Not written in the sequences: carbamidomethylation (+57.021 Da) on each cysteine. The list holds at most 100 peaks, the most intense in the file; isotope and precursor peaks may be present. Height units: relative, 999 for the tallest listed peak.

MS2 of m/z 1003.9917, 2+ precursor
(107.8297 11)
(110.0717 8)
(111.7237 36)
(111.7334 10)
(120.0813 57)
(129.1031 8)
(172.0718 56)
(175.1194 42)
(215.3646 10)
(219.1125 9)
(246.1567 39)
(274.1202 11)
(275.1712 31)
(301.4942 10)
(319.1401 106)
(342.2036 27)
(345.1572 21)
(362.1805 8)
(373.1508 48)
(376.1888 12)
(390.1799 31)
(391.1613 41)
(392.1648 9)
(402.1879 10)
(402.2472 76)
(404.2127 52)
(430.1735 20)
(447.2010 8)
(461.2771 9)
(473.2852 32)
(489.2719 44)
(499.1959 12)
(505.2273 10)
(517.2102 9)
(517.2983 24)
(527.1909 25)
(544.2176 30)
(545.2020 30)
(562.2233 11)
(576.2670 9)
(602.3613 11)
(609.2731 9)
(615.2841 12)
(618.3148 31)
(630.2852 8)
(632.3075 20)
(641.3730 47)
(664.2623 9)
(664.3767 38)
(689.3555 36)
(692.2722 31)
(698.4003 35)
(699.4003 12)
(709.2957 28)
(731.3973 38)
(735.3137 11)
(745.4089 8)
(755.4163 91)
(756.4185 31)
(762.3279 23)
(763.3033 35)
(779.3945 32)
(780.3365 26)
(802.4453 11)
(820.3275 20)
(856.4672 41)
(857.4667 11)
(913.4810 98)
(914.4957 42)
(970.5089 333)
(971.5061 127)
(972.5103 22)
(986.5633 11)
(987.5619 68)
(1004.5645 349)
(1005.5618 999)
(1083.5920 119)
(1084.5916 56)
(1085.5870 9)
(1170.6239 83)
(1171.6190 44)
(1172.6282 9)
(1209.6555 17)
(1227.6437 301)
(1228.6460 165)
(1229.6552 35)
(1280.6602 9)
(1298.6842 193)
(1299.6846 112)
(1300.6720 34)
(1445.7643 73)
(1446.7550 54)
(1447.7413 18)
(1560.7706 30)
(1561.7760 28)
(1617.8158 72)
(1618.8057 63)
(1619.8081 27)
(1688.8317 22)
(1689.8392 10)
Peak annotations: 175.12 -> y(1) +R | 246.16 -> y(2) +A | 402.25 -> y(4) +GV | 473.29 -> y(5) +A | 641.37 -> y(7) +PA | 698.40 -> y(8) +G | 755.42 -> y(9) +G | 856.47 -> y(10) +T | 913.48 -> y(11) +G | 970.51 -> y(12) +G | 1083.59 -> y(13) +L | 1170.62 -> y(14) +S | 1227.64 -> y(15) +G | 1298.68 -> y(16) +A | 1445.76 -> y(17) +F | 1560.77 -> y(18) +N(deam) | 1617.82 -> y(19) +G | 1688.83 -> y(20) +A | 172.07 -> b(2) +GN | 319.14 -> b(3) +F | 390.18 -> b(4) +A | 447.20 -> b(5) +G | 562.22 -> b(6) +N(deam) | 709.30 -> b(7) +F | 780.34 -> b(8) +A | 1280.66 -> y(16)-H2O | 373.15 -> b(4)-NH3 | 430.17 -> b(5)-NH3 | 544.22 -> b(6)-H2O | 545.20 -> b(6)-NH3 | 692.27 -> b(7)-NH3 | 762.33 -> b(8)-H2O | 763.30 -> b(8)-NH3 | 820.33 -> b(9)-NH3 | 362.18 -> a(4) | 219.11 -> internal FA | 391.16 -> internal FAGN(deam) | 120.08 -> imm F | 392.16 -> internal FAGN(deam) iso1 | 699.40 -> y(8) iso1 | 756.42 -> y(9) iso1 | 857.47 -> y(10) iso1 | 971.51 -> y(12) iso1 | 972.51 -> y(12) iso2 | 1084.59 -> y(13) iso1 | 1085.59 -> y(13) iso2 | 1171.62 -> y(14) iso1 | 1172.63 -> y(14) iso2 | 1228.65 -> y(15) iso1 | 1229.66 -> y(15) iso2 | 1299.68 -> y(16) iso1 | 1561.78 -> y(18) iso1 | 1618.81 -> y(19) iso1 | 1619.81 -> y(19) iso2 | 1689.84 -> y(20) iso1
Ranking: {"GNFAGN(deam)FAGSLGGTGGPAAGVAR": "98%"}
Formula: C86H131N27O29
Calculated monoisotopic mass: 2005.9606 Da
Share of listed intensity explained: 58%
Cleavages seen: 19 of 22
Protein match: Heterogeneous nuclear ribonucleoprotein M (HNRNPM, A0A8V1AIA0)
Taxon: Gallus gallus
Observed mass: 2005.969 Da

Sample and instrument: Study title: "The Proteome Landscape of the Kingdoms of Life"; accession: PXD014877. Conditions of this sample: organism: Gallus gallus; fraction: high-pH fraction 7. Protein cleavage by trypsin. Setup: Q Exactive, HCD.